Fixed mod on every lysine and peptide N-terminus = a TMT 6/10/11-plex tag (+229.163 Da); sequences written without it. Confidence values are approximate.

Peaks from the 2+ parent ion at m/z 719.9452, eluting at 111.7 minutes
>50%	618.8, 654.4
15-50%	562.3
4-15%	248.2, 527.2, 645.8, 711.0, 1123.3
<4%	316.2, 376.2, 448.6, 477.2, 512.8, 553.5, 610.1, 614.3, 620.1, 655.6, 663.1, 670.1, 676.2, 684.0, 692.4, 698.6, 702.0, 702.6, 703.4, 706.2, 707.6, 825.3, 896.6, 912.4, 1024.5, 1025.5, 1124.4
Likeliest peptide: LALSPNAQVLAL [0.90]
PTMs: only the fixed ones; Calculated mass: 1437.8758 Da; Error: +0.0 ppm; Explained intensity: 9%; Species: Homo sapiens; Termini: one end was not made by the enzyme
Fragment matches: 912.4 -> y9 | 527.2 -> b3 | 896.6 -> b7 | 1024.5 -> b8 | 1123.3 -> b9 | 711.0 -> prec-H2O^2 | 1124.4 -> b9 iso1

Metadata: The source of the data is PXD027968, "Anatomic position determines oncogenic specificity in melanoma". Sample from Homo sapiens. The study asks why CRKL amplification drives acral melanoma and identifies CRKL interaction partners by immunoprecipitation mass spectrometry. A melanoma cell line overexpressing V5-tagged CRKL was compared with one overexpressing untagged CRKL, with anti-V5 pull-downs in replicates combined into one TMT11-plex set. Experimental condition: strain: WM3918; material: melanoma cells; genotype: CRKL overexpression; extract: anti-V5 immunoprecipitation; multiplexed groups: V5-tagged CRKL bait (6 replicates) and untagged CRKL control (5 replicates). Protease used: trypsin. Fragmentation by CID; spectra measured on Orbitrap Fusion Lumos. MS2 resolution: low (0.5 m/z tolerance).